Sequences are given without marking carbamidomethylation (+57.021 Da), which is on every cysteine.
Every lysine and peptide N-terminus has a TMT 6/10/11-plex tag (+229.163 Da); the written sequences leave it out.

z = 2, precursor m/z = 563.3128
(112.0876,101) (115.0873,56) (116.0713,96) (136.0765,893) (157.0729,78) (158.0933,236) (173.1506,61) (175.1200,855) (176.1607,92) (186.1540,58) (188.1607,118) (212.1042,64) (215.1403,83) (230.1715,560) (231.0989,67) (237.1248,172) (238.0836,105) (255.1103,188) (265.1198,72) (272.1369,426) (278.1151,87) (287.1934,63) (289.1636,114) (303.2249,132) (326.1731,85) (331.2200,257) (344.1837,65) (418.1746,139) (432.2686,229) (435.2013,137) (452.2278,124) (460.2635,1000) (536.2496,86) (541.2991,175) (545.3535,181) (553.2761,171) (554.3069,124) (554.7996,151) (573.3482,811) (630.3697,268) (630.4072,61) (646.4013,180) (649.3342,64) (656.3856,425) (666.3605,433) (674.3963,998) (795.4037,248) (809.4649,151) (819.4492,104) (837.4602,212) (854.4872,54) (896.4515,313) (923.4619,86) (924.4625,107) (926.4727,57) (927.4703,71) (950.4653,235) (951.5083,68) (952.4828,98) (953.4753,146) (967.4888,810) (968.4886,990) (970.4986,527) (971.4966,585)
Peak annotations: {"imm R-NH3": 112.09, "imm Y": 136.08, "y1-NH3": 158.09, "y1": 175.12, "internal-LT": 215.14, "intact tag": 230.17, "internal-TY-CO": 237.12, "internal-TY": 265.12, "y2-NH3": 272.14, "internal-YN": 278.12, "y2": 289.16, "a1": 303.22, "internal-ELT-H2O": 326.17, "b1": 331.22, "internal-ELT": 344.18, "a2": 432.27, "y3-NH3": 435.20, "y3": 452.23, "b2": 460.26, "y4-NH3": 536.25, "a3": 545.35, "y4": 553.28, "p-H2O++": 554.31, "p-NH3++": 554.80, "b3": 573.35, "a4": 646.40, "y5-NH3": 649.33, "b4-H2O": 656.39, "y5": 666.36, "b4": 674.40, "y6": 795.40, "a5": 809.46, "b5-H2O": 819.45, "b5": 837.46, "b6": 951.51}
Putative peptide: TELTYNR (prob. 0.99)
PTMs: only the fixed ones; Chemical formula: C46[13C]4H81N12[15N]O16; Calculated monoisotopic mass: 1124.6029 Da; Bond coverage: 6 of 6; Protein match: Peptidase M16 domain protein (Dhaf_3667, B8FQZ7); Location: 360-366; Observed mass: 1124.611 Da; Residues the ladder does not order: none

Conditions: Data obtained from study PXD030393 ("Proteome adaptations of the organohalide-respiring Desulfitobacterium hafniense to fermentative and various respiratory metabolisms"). Species sampled: Desulfitobacterium hafniense DCB-2. Experimental condition: strain: DCB-2; material: cells; extract: OFF-Gel peptide fraction; fraction: 06. Proteins were cut into peptides with trypsin. The spectra come from Orbitrap Fusion Lumos, and fragmentation was by HCD.